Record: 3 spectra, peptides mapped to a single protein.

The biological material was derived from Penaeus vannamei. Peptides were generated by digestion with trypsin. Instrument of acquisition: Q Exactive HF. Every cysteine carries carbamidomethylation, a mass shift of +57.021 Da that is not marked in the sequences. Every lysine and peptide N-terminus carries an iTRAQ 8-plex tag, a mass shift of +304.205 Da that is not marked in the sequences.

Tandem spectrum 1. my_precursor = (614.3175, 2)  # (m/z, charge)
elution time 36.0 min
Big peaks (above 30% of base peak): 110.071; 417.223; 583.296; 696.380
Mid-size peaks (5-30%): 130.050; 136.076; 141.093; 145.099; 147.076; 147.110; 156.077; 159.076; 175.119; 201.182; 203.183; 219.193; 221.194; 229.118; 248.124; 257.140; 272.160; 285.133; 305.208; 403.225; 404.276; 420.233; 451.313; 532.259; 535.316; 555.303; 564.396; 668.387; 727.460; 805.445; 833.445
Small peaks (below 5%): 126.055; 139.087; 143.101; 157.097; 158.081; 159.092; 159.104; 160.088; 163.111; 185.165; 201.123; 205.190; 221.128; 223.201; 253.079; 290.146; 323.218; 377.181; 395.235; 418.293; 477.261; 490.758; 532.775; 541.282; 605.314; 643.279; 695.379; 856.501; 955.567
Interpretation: DYIHFTQ - 90%
Fragment annotation:
110.07  imm(H)
130.05  y1-NH3
136.08  imm(Y)
147.08  y1
248.12  y2
257.14  HF-CO internal
285.13  HF internal
377.18  y3-H2O
417.22  b4²⁺
420.23  b1
490.76  b5²⁺
532.26  y4
541.28  b6²⁺
555.30  a2
583.30  b2
605.31  prec-H2O²⁺
668.39  a3
696.38  b3
805.45  a4
833.45  b4

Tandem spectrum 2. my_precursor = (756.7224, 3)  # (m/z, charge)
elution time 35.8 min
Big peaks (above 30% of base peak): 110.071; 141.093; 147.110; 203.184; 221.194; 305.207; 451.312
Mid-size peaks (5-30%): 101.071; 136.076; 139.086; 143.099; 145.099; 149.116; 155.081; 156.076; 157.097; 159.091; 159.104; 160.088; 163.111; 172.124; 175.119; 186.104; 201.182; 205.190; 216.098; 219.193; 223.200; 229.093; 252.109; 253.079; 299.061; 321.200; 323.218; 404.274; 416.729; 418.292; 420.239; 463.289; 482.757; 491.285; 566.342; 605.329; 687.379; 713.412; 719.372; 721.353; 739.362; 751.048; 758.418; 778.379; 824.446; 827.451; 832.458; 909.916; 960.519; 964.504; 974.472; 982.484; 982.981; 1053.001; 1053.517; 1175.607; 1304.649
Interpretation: WNNIQSGAEHNFDK - 99%
Fragment annotation:
101.07  imm(Q)
110.07  imm(H)
159.09  imm(W)
216.10  SGA internal
451.31  y1
463.29  a1
482.76  y5²⁺
491.29  b1
566.34  y2
605.33  b2
713.41  y3
719.37  b3
721.35  b10²⁺
751.05  prec-NH3³⁺
778.38  b11²⁺
827.45  y4
832.46  b4
960.52  b5
964.50  y5
1175.61  b8
1304.65  b9

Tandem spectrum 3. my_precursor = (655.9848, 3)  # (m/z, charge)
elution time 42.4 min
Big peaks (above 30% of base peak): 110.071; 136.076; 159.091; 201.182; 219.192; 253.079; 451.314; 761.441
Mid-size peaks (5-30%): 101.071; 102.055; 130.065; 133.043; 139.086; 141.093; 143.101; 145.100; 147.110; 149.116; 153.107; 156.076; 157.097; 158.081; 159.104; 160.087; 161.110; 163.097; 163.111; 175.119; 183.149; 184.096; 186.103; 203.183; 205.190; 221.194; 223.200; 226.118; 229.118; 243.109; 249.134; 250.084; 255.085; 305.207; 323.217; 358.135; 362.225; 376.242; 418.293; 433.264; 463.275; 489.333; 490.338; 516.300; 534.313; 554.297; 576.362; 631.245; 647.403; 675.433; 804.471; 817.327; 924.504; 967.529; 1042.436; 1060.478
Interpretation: QTINYPQWCLDSH - 99%
Fragment annotation:
101.07  imm(Q)
110.07  imm(H)
133.04  imm(C(cam))
136.08  imm(Y)
156.08  y1
159.09  imm(W)
243.11  y2
358.14  y3
433.26  b1
516.30  b2-H2O
534.31  b2
631.25  y5
647.40  b3
761.44  b4
817.33  y6
924.50  b5
1042.44  y8

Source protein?
Metalloendopeptidase (C7M84_021846, A0A423S926).

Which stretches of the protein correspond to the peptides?
DYIHFTQ (113-119), QTINYPQWCLDSH (136-148), WNNIQSGAEHNFDK (178-191).

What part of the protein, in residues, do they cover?
Coverage: 34 of 254 residues, 13%.